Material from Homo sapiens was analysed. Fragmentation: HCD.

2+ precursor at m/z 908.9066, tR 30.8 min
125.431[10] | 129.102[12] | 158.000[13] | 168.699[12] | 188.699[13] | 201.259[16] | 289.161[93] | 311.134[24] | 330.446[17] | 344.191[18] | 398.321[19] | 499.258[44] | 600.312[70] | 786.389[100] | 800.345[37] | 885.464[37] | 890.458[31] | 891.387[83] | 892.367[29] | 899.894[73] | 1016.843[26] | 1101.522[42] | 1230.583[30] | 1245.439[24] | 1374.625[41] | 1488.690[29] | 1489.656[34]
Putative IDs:
#1 EAQNGSESEVWTHQSK: firm, 99%
Mods: none
Calculated monoisotopic mass: 1815.8024 Da
Precursor error: -2.0 ppm
From protein: Protein SGT1 homolog (SUGT1, Q9Y2Z0)
Measured neutral mass: 1815.799 Da
Labelled peaks: 499.258 -> y4; 600.312 -> y5; 786.389 -> y6; 885.464 -> y7; 1101.522 -> y9; 1230.583 -> y10; 1374.625 -> y12; 1488.690 -> y13; 129.102 -> y1-H2O; 344.191 -> y3-H2O; 800.345 -> y14-NH3 2+; 311.134 -> b3-H2O; 899.894 -> parent-H2O 2+